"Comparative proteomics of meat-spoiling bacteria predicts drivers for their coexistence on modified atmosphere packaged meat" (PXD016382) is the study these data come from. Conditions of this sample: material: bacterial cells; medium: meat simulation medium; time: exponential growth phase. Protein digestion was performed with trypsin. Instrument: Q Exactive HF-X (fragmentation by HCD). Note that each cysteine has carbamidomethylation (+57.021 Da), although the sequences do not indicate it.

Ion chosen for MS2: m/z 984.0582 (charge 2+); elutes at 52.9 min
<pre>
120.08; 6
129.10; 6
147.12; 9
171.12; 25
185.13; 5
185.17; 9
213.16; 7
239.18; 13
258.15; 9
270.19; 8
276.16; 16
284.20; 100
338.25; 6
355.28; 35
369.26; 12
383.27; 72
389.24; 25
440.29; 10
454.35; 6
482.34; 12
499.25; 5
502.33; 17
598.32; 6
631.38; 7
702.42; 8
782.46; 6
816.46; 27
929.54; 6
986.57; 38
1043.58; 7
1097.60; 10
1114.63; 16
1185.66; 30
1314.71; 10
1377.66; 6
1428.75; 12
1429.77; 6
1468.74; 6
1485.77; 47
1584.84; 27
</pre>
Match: VALVVGNEAQGINAEIIEK (99%)
Modified residues: none | Precursor mass error: +14.4 ppm | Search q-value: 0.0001 | Protein's organism: Brochothrix thermosphacta | Neutral mass: 1966.102 Da | Residues the ladder does not order: V1-A2
Peak assignments:
- y1-18, 129.10
- y1, 147.12
- b2, 171.12
- int. AL, 185.13
- int. LV-28, 185.17
- int. LV, 213.16
- y2-18, 258.15
- y2, 276.16
- b3, 284.20
- a4, 355.28
- int. LVVG, 369.26
- b4, 383.27
- y3, 389.24
- a5, 454.35
- b5, 482.34
- y4, 502.33
- y5, 631.38
- y6, 702.42
- y7, 816.46
- y8, 929.54
- y9, 986.57
- y10-17, 1097.60
- y10, 1114.63
- y11, 1185.66
- y12, 1314.71
- y13, 1428.75
- y14-17, 1468.74
- y14, 1485.77
- y15, 1584.84